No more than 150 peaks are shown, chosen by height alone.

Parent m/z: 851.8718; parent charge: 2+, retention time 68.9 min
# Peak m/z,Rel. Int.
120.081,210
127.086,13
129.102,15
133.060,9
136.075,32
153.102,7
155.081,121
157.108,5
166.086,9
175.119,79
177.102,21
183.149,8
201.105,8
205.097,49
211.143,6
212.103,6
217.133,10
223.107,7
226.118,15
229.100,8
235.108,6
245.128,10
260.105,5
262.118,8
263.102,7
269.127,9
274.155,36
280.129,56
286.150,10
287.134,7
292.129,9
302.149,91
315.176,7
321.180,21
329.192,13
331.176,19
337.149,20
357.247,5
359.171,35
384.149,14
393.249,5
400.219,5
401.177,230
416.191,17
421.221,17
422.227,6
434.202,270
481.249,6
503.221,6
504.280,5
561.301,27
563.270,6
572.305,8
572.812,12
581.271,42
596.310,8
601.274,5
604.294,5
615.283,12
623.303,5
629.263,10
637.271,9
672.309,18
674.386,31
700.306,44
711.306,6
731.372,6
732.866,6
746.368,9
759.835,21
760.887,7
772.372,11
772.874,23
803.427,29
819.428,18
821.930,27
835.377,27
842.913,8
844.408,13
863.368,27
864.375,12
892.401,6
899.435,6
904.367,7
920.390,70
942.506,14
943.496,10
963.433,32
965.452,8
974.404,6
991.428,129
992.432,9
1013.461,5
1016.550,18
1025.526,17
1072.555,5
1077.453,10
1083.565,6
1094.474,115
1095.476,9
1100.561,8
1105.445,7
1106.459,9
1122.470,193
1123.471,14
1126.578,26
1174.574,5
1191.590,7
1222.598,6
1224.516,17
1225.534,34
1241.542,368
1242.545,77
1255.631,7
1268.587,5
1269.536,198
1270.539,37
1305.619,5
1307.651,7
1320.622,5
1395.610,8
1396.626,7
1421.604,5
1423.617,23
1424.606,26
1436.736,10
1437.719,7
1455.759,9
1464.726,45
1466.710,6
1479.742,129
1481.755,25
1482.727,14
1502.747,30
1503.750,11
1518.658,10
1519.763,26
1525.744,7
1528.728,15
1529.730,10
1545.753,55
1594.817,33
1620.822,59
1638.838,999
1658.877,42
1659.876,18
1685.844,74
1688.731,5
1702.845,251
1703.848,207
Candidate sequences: {"REDPMAYGAMFPGFGG": 0.99}
Modified residues: none
Matched intensity: 43%
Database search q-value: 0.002
Protein match: Ameloblastin (AMBN, Q9NP70)
Annotated peaks:
120.081 → F immonium
133.060 → y2
136.075 → Y immonium
260.105 → GAM internal
262.118 → y3-H2O
269.127 → b2-NH3
280.129 → y3
286.150 → b2
292.129 → AYG internal
302.149 → FPG internal
337.149 → y4
359.171 → PGFG internal
384.149 → b3-NH3
401.177 → b3
434.202 → y5
581.271 → y6
672.309 → a6
700.306 → b6
835.377 → a7
863.368 → b7
864.375 → b7 isotope
892.401 → a8
920.390 → b8
963.433 → a9
974.404 → b9-NH3
991.428 → b9
992.432 → b9 isotope
1094.474 → a10
1095.476 → a10 isotope
1105.445 → b10-NH3
1122.470 → b10
1123.471 → b10 isotope
1241.542 → a11
1242.545 → a11 isotope
1269.536 → b11
1270.539 → b11 isotope
1395.610 → a13
1423.617 → b13

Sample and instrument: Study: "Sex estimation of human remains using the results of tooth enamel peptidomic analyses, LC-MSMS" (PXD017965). Species of origin: Homo sapiens. Experimental condition: material: tooth enamel (archaeological remains). The workflow contained no protease digestion step. Spectra were acquired on Q Exactive.